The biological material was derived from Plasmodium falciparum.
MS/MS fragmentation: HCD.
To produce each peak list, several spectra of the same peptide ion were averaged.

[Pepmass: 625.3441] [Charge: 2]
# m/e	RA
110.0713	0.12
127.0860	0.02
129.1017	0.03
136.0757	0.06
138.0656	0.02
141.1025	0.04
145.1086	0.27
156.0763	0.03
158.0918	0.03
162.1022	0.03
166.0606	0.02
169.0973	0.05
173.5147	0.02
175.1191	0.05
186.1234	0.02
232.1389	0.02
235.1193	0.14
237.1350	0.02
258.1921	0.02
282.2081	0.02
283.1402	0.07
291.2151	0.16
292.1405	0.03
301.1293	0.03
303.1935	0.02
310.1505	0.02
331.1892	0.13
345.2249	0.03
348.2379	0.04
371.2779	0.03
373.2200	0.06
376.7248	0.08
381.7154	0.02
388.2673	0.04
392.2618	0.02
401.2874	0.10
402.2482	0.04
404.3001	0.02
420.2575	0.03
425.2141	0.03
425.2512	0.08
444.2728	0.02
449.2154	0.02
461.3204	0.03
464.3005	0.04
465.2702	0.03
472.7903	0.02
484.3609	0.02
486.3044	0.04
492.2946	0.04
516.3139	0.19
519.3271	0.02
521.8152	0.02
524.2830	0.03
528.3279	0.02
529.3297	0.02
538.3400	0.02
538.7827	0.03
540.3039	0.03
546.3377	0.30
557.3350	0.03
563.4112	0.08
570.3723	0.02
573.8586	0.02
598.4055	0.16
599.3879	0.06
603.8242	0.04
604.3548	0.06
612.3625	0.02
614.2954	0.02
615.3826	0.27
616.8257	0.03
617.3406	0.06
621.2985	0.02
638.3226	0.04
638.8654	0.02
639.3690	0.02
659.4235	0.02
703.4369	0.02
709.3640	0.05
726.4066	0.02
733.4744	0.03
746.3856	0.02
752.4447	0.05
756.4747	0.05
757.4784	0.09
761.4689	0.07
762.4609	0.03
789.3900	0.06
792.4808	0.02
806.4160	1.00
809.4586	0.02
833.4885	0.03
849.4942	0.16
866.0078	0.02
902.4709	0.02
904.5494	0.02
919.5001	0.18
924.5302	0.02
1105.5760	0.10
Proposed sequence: [iTRAQ4plex]-WIPANVSYR
ID confidence: very high
PTMs: an iTRAQ 4-plex tag on the N-terminus
Calculated mass: 1248.6737 Da
Backbone bonds with an ion: 7 of 8
Order not shown by the fragments: S7-Y8
Peak labels:
806.4160 → y7
145.1086 → cleaved tag
919.5001 → y8
331.1892 → b1
283.1402 → internal PAN
136.0757 → immonium Y
789.3900 → y7-NH3
175.1191 → y1
709.3640 → y6
638.3226 → y5
524.2830 → y4
616.8257 → precursor-NH3(2+)
425.2141 → y3
158.0918 → y1-NH3
303.1935 → a1
621.2985 → y5-NH3
726.4066 → b5
444.2728 → b2
902.4709 → y8-NH3
612.3625 → b4